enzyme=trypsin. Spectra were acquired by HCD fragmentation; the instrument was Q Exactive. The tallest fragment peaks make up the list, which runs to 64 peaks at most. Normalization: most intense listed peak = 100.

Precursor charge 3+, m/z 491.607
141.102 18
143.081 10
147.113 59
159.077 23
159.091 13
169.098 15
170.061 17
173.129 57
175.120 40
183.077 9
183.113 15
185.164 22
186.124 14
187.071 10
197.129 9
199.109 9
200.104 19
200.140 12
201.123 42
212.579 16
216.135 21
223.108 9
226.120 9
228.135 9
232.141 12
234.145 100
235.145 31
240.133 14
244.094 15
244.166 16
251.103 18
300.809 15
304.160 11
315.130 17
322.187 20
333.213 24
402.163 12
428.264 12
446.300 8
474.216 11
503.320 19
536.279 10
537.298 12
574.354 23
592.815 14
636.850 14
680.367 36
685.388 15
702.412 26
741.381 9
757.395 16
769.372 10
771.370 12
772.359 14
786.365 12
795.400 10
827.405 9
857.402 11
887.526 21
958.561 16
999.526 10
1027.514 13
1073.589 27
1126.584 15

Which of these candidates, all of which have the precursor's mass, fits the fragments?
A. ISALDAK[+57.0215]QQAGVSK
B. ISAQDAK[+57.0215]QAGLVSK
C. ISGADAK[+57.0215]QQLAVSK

It is B, ISAQDAK[+57.0215]QAGLVSK.

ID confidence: strong, 90%
Fragment ions: y1 147.113, internal-SA 159.077, a2 173.129, b2-H2O 183.113, internal-DA 187.071, internal-AQ 200.104, b2 201.123, y2-H2O 216.135, y2 234.145, internal-QD 244.094, a3 244.166, internal-AQD 315.130, y3 333.213, internal-SAQD 402.163, y4 446.300, y5 503.320, y10^2 537.298, y6 574.354, y11-NH3^2 592.815, y12^2 636.850, y13^2 680.367, y7-NH3 685.388, y7 702.412, y8 887.526, y9 958.561, a10 999.526, b10 1027.514, y10 1073.589